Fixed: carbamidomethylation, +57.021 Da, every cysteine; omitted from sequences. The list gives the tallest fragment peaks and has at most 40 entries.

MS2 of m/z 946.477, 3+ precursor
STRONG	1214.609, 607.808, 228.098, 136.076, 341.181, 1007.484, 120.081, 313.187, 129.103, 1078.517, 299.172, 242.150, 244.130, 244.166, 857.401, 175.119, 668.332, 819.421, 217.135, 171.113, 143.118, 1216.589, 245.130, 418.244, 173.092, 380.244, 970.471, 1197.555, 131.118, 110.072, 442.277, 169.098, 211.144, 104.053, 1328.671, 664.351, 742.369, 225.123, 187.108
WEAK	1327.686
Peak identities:
y2	244.166
y7	742.369
y8	857.401
y11	1214.609
y11(2+)	607.808
y12	1327.686
y12(2+)	664.351
b2	242.150
b3	299.172
y1-18	129.103
b2-17	225.123
M immonium	104.053
H immonium	110.072
F immonium	120.081
Candidate: LQGFPVWHNSNMVLPFLDENSPAPK, fairly high
Modifications: none
Chemical formula: C131H193N33O36S
Intensity explained: 40%
Backbone bonds with an ion: 7 of 24
Measured neutral mass: 2836.409 Da
Residues the ladder does not order: L1-Q2, F4-V13, P15-L17, E19-A23, P24-K25

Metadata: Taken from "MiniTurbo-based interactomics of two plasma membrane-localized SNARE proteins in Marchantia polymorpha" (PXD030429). The sample under study is from Marchantia polymorpha. Digestion was done with trypsin. Instrument: Q Exactive; fragmentation: HCD.